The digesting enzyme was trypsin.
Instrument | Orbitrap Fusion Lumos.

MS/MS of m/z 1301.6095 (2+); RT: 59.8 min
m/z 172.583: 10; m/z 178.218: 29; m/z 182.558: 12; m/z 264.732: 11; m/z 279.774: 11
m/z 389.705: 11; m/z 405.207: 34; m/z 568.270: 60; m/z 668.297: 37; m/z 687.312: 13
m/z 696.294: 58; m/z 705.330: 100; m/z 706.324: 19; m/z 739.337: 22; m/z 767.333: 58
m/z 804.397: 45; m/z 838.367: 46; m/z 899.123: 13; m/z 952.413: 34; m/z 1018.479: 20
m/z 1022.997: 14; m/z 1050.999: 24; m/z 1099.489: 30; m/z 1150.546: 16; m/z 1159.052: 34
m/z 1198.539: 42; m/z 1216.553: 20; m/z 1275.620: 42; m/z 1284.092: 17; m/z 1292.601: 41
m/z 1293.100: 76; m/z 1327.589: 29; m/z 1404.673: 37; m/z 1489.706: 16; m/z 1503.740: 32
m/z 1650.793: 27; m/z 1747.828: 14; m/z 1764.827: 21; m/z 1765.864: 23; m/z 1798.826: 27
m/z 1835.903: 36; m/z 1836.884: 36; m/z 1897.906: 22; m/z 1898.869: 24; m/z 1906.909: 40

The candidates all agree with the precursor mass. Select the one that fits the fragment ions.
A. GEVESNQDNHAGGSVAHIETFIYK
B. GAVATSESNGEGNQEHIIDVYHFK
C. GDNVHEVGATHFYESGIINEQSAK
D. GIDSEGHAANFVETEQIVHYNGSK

Selected: D, GIDSEGHAANFVETEQIVHYNGSK. Matched ions (b and y): 2 for A, 0 for B, 0 for C and 23 for D.

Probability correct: 99%
Ions assigned: [(405.207, "y(4)"), (568.270, "y(5)"), (705.330, "y(6)"), (804.397, "y(7)"), (1275.620, "y(11)"), (1404.673, "y(12)"), (1503.740, "y(13)"), (1650.793, "y(14)"), (1764.827, "y(15)"), (1835.903, "y(16)"), (1906.909, "y(17)"), (1050.999, "y(19)++"), (1159.052, "y(21)++"), (1216.553, "y(22)++"), (696.294, "b(7)"), (767.333, "b(8)"), (838.367, "b(9)"), (952.413, "b(10)"), (1099.489, "b(11)"), (1198.539, "b(12)"), (1327.589, "b(13)"), (1798.826, "b(17)"), (1897.906, "b(18)"), (687.312, "y(6)-H2O"), (1747.828, "y(15)-NH3"), (1150.546, "y(21)-NH3++"), (668.297, "a(7)"), (739.337, "a(8)"), (1292.601, "prec-H2O++"), (1293.100, "prec-NH3++")]